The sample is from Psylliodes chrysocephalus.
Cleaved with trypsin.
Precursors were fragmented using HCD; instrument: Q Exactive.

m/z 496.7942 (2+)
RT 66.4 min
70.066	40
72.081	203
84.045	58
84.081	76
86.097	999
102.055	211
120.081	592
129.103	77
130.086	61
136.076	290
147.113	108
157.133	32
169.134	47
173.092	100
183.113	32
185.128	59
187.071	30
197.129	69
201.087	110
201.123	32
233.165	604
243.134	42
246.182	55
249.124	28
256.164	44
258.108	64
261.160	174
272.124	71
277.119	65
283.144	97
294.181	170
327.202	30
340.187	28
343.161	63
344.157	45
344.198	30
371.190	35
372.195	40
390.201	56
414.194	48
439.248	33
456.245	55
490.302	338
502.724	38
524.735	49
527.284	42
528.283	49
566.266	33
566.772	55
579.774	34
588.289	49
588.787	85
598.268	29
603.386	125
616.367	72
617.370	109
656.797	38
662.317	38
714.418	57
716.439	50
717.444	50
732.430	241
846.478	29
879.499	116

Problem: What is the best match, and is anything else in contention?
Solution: LFELPVFK
Probability: 99%

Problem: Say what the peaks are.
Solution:
70.066 → immonium P
72.081 → immonium V
84.045 → immonium E-H2O
84.081 → immonium K-NH3
86.097 → immonium L/I
102.055 → immonium E
120.081 → immonium F
129.103 → y1-H2O
130.086 → y1-NH3
147.113 → y1
169.134 → int PV-CO
197.129 → int PV
233.165 → a2
243.134 → int EL
249.124 → int FE-CO
261.160 → b2
277.119 → int FE
294.181 → y2
340.187 → int ELP
344.198 → int PVF
372.195 → b3-H2O
390.201 → b3
490.302 → y4
603.386 → y5
714.418 → y6-H2O
732.430 → y6
846.478 → b7
879.499 → y7
Looks chimeric with: AEAAIAIEVGEALVK, 3+, precursor 495.28. Ions: b2 201.087, y2 246.182, b3 272.124, b4 343.161, b5 456.245, b6 527.284, y6 616.367